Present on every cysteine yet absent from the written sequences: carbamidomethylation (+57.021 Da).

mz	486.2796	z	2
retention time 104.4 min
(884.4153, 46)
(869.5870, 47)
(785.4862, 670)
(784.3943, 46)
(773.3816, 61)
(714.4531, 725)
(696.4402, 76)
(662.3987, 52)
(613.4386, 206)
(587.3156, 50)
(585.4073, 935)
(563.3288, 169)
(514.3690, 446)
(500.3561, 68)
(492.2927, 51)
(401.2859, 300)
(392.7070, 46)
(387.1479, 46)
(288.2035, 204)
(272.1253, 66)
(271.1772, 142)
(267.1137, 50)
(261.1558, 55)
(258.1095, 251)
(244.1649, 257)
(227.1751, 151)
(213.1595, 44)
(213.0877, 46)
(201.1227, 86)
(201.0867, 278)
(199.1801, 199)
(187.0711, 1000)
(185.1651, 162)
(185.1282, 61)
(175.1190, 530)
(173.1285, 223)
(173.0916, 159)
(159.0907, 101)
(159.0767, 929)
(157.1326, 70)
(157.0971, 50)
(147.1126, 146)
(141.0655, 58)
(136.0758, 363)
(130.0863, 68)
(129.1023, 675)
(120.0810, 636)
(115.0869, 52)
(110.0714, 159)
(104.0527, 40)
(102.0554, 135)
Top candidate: DAAEALLLR
P(correct): 0.99
Mods: none; Calculated mass: 970.5447 Da; Precursor mass error: -0.1 ppm; Matched intensity: 64%; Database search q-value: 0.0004; Measured neutral mass: 970.545 Da; Residues whose order the peaks leave open: D1-A2
Peak labels: 102.06 (E immonium) | 157.13 (int(AL-CO)) | 159.08 (a2) | 173.09 (int(AE-CO)) | 175.12 (y1) | 185.13 (int(AL)) | 187.07 (b2) | 199.18 (int(LL-CO)) | 201.09 (int(AE)) | 227.18 (int(LL)) | 258.11 (b3) | 271.18 (y2-NH3) | 272.13 (int(AAE)) | 288.20 (y2) | 387.15 (b4) | 401.29 (y3) | 514.37 (y4) | 585.41 (y5) | 696.44 (y6-H2O) | 714.45 (y6) | 785.49 (y7)

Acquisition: Enzymatic digestion was performed using trypsin. Note that the instrument was Q Exactive.